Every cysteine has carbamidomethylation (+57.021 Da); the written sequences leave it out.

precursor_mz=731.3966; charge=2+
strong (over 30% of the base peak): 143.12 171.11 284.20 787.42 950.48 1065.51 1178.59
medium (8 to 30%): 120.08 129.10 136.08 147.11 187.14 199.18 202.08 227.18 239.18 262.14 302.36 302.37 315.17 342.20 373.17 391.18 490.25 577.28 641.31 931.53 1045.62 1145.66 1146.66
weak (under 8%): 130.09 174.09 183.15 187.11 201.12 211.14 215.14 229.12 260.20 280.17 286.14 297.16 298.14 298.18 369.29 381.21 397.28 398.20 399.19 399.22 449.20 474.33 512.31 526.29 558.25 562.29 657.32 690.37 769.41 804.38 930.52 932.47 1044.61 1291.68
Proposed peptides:
* GLLLDYPLSVEDK [almost certain]
Molecular formula: C67H108N14O22 | Theoretical neutral mass: 1460.7763 Da | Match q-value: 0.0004 | From protein: Membrane protein insertase YidC (yidC, Q5ZR81) | Taxon: Legionella pneumophila | Order not shown by the fragments: G1-L2
Annotated peaks: 147.11: y(1), 262.14: y(2), 391.18: y(3), 490.25: y(4), 577.28: y(5), 690.37: y(6), 787.42: y(7), 950.48: y(8), 1065.51: y(9), 1178.59: y(10), 1291.68: y(11), 171.11: b(2), 284.20: b(3), 397.28: b(4), 512.31: b(5), 129.10: y(1)-H2O, 130.09: y(1)-NH3, 373.17: y(3)-H2O, 769.41: y(7)-H2O, 932.47: y(8)-H2O, 143.12: a(2), 369.29: a(4), 183.15: int PL-CO, 187.11: int SV, 199.18: int LL-CO, 201.12: int LS, 211.14: int PL, 227.18: int LL, 229.12: int LD, 280.17: int PLS-H2O, 298.18: int PLS, 342.20: int LLD, 526.29: int PLSVE, 641.31: int PLSVED, 136.08: Y immonium

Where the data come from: The sample originates from Legionella pneumophila. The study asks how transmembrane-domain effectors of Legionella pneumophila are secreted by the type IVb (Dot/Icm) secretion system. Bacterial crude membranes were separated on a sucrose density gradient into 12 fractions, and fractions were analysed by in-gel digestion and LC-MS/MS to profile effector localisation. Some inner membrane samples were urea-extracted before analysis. Protease used: trypsin. Recorded with HCD fragmentation (instrument: Q Exactive).